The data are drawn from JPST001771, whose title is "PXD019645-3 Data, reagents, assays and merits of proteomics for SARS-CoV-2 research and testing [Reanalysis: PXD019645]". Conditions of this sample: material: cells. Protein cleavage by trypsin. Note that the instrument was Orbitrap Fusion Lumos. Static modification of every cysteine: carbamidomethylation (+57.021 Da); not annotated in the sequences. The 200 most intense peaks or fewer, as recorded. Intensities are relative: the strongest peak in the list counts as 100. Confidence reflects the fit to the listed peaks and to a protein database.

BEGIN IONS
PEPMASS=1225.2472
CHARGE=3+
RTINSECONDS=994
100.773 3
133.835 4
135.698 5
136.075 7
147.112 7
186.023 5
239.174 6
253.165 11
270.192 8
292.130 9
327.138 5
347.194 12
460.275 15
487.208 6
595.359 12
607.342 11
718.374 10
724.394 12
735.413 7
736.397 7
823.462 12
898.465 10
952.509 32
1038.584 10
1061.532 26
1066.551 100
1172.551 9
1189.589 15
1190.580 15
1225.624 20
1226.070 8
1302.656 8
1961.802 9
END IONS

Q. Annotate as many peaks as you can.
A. 136.08 (imm. Y), 147.11 (y1), 253.17 (b2-NH3), 270.19 (b2), 292.13 (int(QY)), 347.19 (y3), 460.28 (y4), 595.36 (b5), 607.34 (y5), 718.37 (y6-NH3), 724.39 (b6), 735.41 (y6), 823.46 (b7), 898.47 (y7), 952.51 (b8), 1061.53 (y8), 1066.55 (b9), 1172.55 (y9-NH3), 1189.59 (y9), 1302.66 (y10)

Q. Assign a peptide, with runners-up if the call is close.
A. IRLPDEVENPGM(ox)NSGM(ox)LEEDLIQYYQFLAEK
How sure: 95%
Alternatives: nothing close

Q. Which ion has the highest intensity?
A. The annotation at m/z 1066.551 is b9, which stands for the first 9 residues (IRLPDEVEN), charge 1+.

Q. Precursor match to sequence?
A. With a calculated m/z of 1225.2515, the error comes to -3.5 ppm.

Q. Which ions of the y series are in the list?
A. y1, y3, y4, y5, y6, y7, y8, y9 and y10.

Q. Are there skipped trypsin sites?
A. The peptide has 1, after R2.